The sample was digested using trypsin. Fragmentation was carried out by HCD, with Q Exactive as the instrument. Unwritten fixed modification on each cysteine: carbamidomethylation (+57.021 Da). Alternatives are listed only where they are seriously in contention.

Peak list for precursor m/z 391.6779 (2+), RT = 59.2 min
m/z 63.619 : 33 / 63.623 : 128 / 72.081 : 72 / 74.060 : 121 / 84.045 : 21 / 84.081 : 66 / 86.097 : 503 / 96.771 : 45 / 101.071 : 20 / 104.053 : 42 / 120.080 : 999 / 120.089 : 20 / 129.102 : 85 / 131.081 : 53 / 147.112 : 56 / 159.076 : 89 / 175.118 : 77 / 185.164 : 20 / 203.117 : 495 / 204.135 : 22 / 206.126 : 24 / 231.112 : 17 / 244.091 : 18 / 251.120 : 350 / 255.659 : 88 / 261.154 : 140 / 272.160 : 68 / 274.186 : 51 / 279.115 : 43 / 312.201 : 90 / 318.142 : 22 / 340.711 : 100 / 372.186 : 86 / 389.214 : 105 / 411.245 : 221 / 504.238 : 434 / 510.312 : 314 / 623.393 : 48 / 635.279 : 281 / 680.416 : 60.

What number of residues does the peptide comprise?
Residues: 7.

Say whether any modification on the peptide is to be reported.
No, nothing to report.

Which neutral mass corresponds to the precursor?
In daltons, 781.341, from (m/z − 1.00728) × 2.

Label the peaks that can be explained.
84.05 [imm. Q-NH3], 84.08 [imm. K-NH3], 101.07 [imm. Q], 104.05 [imm. M], 120.08 [imm. F], 129.10 [y1-H2O], 147.11 [y1], 204.14 [y2], 244.09 [int. DQ], 251.12 [a2], 261.15 [y3], 279.12 [b2], 318.14 [y6²⁺], 372.19 [y4-NH3], 389.21 [y4], 504.24 [y5], 635.28 [y6]

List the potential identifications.
FMDQGGK
Confidence: 0.99
Apparently also in the isolation window: TGIVHVR, charge 2, m/z 391.24; its peaks: 159.08 [b2], 175.12 [y1], 272.16 [b3], 274.19 [y2], 411.25 [y3], 510.31 [y4], 623.39 [y5], 680.42 [y6]